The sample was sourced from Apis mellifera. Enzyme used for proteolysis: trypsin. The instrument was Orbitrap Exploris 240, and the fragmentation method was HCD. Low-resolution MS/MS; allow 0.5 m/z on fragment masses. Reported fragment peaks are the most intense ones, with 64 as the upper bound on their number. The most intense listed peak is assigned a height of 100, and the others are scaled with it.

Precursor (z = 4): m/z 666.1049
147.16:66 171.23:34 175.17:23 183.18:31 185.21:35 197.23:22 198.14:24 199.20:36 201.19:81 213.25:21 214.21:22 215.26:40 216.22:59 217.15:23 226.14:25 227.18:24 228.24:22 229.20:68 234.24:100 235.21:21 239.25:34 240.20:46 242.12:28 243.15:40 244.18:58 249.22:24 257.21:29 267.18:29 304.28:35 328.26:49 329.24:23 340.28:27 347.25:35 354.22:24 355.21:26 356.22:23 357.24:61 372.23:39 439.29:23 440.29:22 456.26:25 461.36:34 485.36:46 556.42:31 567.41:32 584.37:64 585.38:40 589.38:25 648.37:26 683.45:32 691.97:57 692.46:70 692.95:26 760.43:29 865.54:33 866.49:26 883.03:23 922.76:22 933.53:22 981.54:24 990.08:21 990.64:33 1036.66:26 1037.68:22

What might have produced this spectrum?
KQDIVVNTDEHPRPQTTLQNLSK
Assignment confidence: very high, 99%

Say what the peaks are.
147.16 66 y(1)
171.23 34 ?
175.17 23 ?
183.18 31 ?
185.21 35 ?
197.23 22 ?
198.14 24 ?
199.20 36 ?
201.19 81 ?
213.25 21 ?
214.21 22 ?
215.26 40 ?
216.22 59 ?
217.15 23 ?
226.14 25 ?
227.18 24 ?
228.24 22 ?
229.20 68 a(2)
234.24 100 y(2)
235.21 21 ?
239.25 34 ?
240.20 46 b(2)-NH3
242.12 28 ?
243.15 40 b(4)²⁺
244.18 58 ?
249.22 24 ?
257.21 29 b(2)
267.18 29 ?
304.28 35 ?
328.26 49 ?
329.24 23 ?
340.28 27 ?
347.25 35 y(3)
354.22 24 b(3)-H2O
355.21 26 b(3)-NH3
356.22 23 ?
357.24 61 ?
372.23 39 b(3)
439.29 23 ?
440.29 22 ?
456.26 25 ?
461.36 34 y(4)
485.36 46 b(4)
556.42 31 ?
567.41 32 ?
584.37 64 b(5)
585.38 40 ?
589.38 25 y(5)
648.37 26 ?
683.45 32 b(6)
691.97 57 y(12)²⁺
692.46 70 ?
692.95 26 ?
760.43 29 y(13)²⁺
865.54 33 ?
866.49 26 ?
883.03 23 ?
922.76 22 ?
933.53 22 ?
981.54 24 ?
990.08 21 y(17)²⁺
990.64 33 ?
1036.66 26 ?
1037.68 22 ?

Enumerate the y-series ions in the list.
y1, y2, y3, y4, y5, y12, y13 and y17.